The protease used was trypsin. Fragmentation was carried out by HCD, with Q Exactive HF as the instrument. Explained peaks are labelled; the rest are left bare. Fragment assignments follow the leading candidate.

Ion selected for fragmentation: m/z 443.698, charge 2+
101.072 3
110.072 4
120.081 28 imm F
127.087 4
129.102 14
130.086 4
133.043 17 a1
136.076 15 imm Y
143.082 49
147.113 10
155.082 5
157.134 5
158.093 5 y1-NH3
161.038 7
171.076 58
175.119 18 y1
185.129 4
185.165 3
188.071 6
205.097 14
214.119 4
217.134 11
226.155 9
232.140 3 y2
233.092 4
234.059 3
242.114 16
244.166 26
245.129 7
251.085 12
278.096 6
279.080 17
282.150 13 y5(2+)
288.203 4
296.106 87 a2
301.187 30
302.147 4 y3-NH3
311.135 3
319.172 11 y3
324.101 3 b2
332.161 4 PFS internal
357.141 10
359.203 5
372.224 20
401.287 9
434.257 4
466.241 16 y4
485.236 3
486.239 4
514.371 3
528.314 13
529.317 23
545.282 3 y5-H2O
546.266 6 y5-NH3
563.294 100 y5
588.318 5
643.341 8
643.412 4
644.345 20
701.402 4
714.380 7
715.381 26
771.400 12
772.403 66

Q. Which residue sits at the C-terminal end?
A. Arginine, R.

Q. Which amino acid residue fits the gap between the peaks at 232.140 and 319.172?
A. A residue mass of 87.032, that of serine (S), matches the observed gap of 87.032.

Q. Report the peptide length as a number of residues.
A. Length: 7 residues.

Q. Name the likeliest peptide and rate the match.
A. C[Carbamidomethyl]YPFSGR
Conf.: firm, 99%

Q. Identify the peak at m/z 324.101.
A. Ion: b2. m/z: 324.101. Corresponds to the first 2 residues (CY), charge 1+.

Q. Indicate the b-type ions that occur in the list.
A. b2.